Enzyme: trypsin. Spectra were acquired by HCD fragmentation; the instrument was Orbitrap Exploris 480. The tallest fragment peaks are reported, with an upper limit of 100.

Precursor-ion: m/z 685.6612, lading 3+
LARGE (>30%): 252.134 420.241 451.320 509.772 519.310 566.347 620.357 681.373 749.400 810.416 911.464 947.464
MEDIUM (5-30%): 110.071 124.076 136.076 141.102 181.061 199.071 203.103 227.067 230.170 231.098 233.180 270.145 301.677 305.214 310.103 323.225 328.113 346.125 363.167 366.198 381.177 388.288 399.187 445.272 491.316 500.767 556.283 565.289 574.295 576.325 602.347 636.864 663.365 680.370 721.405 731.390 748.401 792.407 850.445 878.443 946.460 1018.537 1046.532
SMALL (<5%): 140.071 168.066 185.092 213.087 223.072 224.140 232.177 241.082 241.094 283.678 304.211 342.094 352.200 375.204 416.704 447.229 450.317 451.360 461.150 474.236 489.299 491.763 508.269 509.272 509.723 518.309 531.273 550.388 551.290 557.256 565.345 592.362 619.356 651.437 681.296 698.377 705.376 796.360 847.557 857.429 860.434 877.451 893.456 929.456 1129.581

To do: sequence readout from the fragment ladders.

The neutral mass of the precursor (m/z 685.6612, 3+) is 2053.962 Da.

From a start of water plus a proton (19.018), the y ions read from the C-terminal end:
y1 451.320: +432.302 = K(+304.21)
y2 566.347: +115.027 = D
y3 681.373: +115.026 = D
y4 810.416: +129.043 = E
y5 911.464: +101.048 = T
Final y -> MH+: 1143.51 = a gap of unknown composition

With a proton (1.007) as the starting point, the b ladder from the N-terminus reads:
b1 420.241: +419.234 = D with the terminal +304.21
b2 519.310: +99.069 = V
b3 620.357: +101.047 = T
b4 749.400: +129.043 = E
b5 878.443: +129.043 = E

Between the cleavages of b 878.443 and y 911.464, by the precursor mass: 266.07 = a gap of unknown composition

What the steps support is [TMTpro]-DVTEE(266.07 Da)TEDDK[TMTpro]; they leave the rest open.

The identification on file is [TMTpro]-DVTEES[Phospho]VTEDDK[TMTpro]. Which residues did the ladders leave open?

266.07 = S[Phospho]V (calculated 266.067)
Calculated mass 2053.959 Da; observed 2053.962 Da.

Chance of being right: 99%
Ion assignments:
203.103  int(TE-CO)
213.087  int(TE-H2O)
231.098  int(TE)
283.678  y2 2+
305.214  intact tag
328.113  int(TED-H2O)
346.125  int(TED)
420.241  b1
447.229  y5-H2O 2+
451.320  y1
461.150  int(TEDD)
491.316  a2
519.310  b2
566.347  y2
592.362  a3
602.347  b3-H2O
620.357  b3
663.365  y3-H2O
681.373  y3
721.405  a4
731.390  b4-H2O
749.400  b4
792.407  y4-H2O
810.416  y4
850.445  a5
860.434  b5-H2O
878.443  b5
893.456  y5-H2O
911.464  y5
947.464  b6-H3PO4
1046.532  b7-H3PO4